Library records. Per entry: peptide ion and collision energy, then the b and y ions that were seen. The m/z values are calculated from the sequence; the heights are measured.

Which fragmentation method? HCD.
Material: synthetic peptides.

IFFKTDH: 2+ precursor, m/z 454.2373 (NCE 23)
156.077 14 y1
261.160 30 b2
271.104 5 y2
324.161 15 y5++
372.151 16 y3
397.695 52 y6++
408.228 2 b3
500.246 21 y4
536.323 1 b4
647.315 100 y5
752.398 5 b6
794.383 42 y6

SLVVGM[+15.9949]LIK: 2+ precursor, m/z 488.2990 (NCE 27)
147.113 54 y1
201.123 42 b2
260.197 100 y2
300.192 12 b3
388.241 7 y7++
577.338 27 y5
676.406 37 y6
775.475 38 y7

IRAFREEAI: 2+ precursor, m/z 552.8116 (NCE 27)
132.102 5 y1
203.139 7 y2
270.192 6 b2
451.746 22 b7++
487.264 7 b8++
496.270 100 y8++
835.431 18 y7

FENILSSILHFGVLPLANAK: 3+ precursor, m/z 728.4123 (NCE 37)
147.113 53 y1
218.150 22 y2
277.118 100 b2
332.193 27 y3
391.161 78 b3
403.230 28 y4
504.245 15 b4
583.838 20 y11++
613.367 90 y6
640.380 5 y12++
726.451 20 y7
740.438 5 y14++
783.954 9 y15++
825.519 5 y8
840.496 10 y16++
882.541 40 y9
1029.609 41 y10
1166.668 29 y11
1279.752 11 y12